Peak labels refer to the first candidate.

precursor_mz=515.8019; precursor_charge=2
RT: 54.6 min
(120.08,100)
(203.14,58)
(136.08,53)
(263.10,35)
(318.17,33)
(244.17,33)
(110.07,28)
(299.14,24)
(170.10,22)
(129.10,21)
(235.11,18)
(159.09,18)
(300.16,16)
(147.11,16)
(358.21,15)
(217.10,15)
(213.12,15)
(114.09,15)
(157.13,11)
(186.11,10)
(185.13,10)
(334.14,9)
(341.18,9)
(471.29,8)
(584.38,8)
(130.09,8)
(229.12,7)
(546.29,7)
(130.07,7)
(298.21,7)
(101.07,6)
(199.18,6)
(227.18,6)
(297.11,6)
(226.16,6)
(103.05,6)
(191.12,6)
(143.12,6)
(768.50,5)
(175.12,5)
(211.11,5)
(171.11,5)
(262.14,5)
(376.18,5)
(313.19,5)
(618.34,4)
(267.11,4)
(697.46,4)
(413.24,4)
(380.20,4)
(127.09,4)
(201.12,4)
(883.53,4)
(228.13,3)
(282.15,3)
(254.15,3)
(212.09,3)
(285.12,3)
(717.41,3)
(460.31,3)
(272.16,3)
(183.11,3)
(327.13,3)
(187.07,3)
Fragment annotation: 147.11 y1, 244.17 y2, 358.21 y3, 471.29 y4, 584.38 y5, 697.46 y6, 768.50 y7, 883.53 y8, 263.10 b2, 334.14 b3, 129.10 y1-H2O, 130.09 y1-NH3, 226.16 y2-H2O, 341.18 y3-NH3, 235.11 a2, 298.21 int. ALL, 300.16 int. DAL, 413.24 int. DALL, 120.08 immonium F
Peptide: FDALLINPK
P(correct): 99%
Modified residues: none | Chemical formula: C49H79N11O13 | Calculated mass: 1029.5859 Da | Precursor mass error: +3.3 ppm | Intensity explained: 41% | Backbone bonds with an ion: 8 of 8 | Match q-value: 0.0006 | Specificity: one end was not made by the enzyme | Residues whose order the peaks leave open: none

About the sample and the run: The sample analysed here came from Equus caballus. Experimental condition: material: synovial fluid; extract: ProteoMiner depleted. Digested with trypsin. MS instrument: Q Exactive.